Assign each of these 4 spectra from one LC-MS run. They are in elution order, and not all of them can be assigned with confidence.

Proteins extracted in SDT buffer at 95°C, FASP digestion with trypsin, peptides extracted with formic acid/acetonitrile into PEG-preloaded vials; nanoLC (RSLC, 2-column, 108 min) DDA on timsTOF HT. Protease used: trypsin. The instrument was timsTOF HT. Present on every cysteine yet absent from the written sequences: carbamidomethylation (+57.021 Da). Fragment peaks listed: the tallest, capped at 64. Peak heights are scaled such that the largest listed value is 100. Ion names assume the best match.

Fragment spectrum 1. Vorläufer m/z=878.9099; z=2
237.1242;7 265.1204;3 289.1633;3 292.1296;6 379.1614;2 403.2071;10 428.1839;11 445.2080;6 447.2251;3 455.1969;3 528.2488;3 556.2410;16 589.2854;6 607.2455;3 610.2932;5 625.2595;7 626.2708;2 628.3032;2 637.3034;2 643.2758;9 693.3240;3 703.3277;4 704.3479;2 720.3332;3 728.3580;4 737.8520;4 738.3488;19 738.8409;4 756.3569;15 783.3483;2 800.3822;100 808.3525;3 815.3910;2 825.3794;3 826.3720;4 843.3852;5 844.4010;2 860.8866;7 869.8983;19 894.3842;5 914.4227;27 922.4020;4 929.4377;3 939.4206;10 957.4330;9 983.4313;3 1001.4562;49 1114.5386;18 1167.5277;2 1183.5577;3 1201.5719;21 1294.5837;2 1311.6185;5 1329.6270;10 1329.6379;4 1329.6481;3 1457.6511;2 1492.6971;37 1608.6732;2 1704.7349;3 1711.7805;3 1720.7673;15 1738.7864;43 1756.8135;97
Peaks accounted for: 289.1633 y(2)+ +NR, 403.2071 y(3)+ +N, 589.2854 y(4)+ +W, 703.3277 y(5)+ +N, 800.3822 y(6)+ +P, 914.4227 y(7)+ +N, 1001.4562 y(8)+ +S, 1114.5386 y(9)+ +L, 1201.5719 y(10)+ +S, 1329.6270 y(11)+ +Q, 1492.6971 y(12)+ +Y, 265.1204 b(2)+ +TY, 428.1839 b(3)+ +Y, 556.2410 b(4)+ +Q, 643.2758 b(5)+ +S, 756.3569 b(6)+ +L, 843.3852 b(7)+ +S, 957.4330 b(8)+ +N, 783.3483 y(6)-NH3+, 1183.5577 y(10)-H2O+, 1311.6185 y(11)-H2O+, 737.8520 y(12)-H2O++, 625.2595 b(5)-H2O+, 738.3488 b(6)-H2O+, 825.3794 b(7)-H2O+, 826.3720 b(7)-NH3+, 939.4206 b(8)-H2O+, 237.1242 a(2)+, 528.2488 a(4)+, 728.3580 a(6)+, 815.3910 a(7)+, 929.4377 a(8)+, 869.8983 precursor-H2O++, 1756.8135 precursor+, 292.1296 int. YQ, 379.1614 int. YQS, 455.1969 int. YYQ, 626.2708 int. PNWNN
Likeliest peptide: TYYQSLSNPNWNNR
Confidence in the match: high, 99%
Not ruled out: none
Mods: none
Chemical formula: C77H109N23O25
Intensity explained: 80%
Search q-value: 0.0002

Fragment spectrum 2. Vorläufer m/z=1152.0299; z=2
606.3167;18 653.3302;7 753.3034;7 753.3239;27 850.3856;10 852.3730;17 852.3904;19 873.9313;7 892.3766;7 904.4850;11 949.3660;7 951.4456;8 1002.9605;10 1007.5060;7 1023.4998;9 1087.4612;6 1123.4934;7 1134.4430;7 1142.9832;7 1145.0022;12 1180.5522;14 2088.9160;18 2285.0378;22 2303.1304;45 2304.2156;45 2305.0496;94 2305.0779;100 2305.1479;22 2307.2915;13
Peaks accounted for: 753.3239 y(6)+, 852.3904 y(7)+ +V, 951.4456 y(8)+ +V, 1180.5522 y(11)+ +SAA, 2088.9160 y(18)+, 606.3167 b(5)+, 850.3856 b(7)+ +ED, 1123.4934 b(9)+ +SW
Likeliest peptide: TLYLDEDSWSAAVVDQYDGR
Confidence in the match: fairly high, 90%
Not ruled out: none
Mods: none
Chemical formula: C101H147N25O37
Intensity explained: 21%
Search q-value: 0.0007

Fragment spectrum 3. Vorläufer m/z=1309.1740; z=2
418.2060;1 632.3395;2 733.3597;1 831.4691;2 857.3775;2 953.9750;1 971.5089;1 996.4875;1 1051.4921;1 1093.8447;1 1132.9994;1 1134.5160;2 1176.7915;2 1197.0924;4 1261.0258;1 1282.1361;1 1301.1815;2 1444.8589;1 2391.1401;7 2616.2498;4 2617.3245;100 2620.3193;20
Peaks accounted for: 418.2060 y(4)+, 632.3395 y(6)+ +TL, 2391.1401 y(23)+, 2617.3245 precursor+
Likeliest peptide: LLPQTFQGGALNSMEIDGLTLDAGR
Confidence in the match: low, 60%
Not ruled out: none

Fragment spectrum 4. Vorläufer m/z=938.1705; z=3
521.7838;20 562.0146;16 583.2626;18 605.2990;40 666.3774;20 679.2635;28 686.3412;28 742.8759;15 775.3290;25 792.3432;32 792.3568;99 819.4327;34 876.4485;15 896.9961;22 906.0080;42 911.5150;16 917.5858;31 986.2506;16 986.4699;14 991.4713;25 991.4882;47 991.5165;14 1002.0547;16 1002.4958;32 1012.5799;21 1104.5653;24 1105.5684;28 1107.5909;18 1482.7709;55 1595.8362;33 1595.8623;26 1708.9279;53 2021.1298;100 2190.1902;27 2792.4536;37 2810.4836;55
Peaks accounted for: 605.2990 y(6)+, 819.4327 y(8)+ +TI, 876.4485 y(9)+ +G, 991.4882 y(10)+ +D, 1104.5653 y(11)+ +I, 906.0080 y(18)++, 2021.1298 y(20)+ +PL, 679.2635 b(6)+, 792.3568 b(7)+ +I, 1002.4958 b(9)+ +PL, 1482.7709 b(14)+, 1595.8362 b(15)+ +I, 1708.9279 b(16)+ +I, 896.9961 y(18)-H2O++, 1002.0547 y(20)-H2O++, 775.3290 b(7)-NH3+, 2190.1902 b(21)-H2O+, 1105.5684 y(11)+ iso1
Likeliest peptide: SQEYGNIPLPVGNLIIIDGTIGWSGAK
Confidence in the match: fairly high, 90%
Not ruled out: none
Mods: none
Chemical formula: C128H202N32O39
Intensity explained: 63%
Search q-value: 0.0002